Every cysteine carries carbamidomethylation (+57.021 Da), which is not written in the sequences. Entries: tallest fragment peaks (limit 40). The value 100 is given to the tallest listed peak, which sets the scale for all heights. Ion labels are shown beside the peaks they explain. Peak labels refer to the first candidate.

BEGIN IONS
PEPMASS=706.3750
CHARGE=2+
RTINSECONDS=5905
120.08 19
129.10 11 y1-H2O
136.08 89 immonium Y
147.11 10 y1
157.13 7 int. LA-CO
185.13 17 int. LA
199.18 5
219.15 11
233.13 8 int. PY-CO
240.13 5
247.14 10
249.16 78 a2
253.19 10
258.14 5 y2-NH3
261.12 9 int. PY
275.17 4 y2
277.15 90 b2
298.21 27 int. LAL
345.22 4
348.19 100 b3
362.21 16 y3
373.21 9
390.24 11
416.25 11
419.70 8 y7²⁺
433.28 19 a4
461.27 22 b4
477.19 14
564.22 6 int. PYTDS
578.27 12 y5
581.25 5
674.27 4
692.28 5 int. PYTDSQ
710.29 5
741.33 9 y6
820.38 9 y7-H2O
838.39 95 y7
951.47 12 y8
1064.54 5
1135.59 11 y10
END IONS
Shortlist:
* YLALIPYTDSQK (prob. 99%)
Formula: C66H102N14O20; Theoretical neutral mass: 1410.7395 Da; Precursor error: -2.9 ppm; Intensity explained: 84%; Bond coverage: 9 of 11; Measured neutral mass: 1410.735 Da

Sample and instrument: Enzyme used for proteolysis: trypsin. Mass spectrometer: Q Exactive. Fragmentation method: HCD.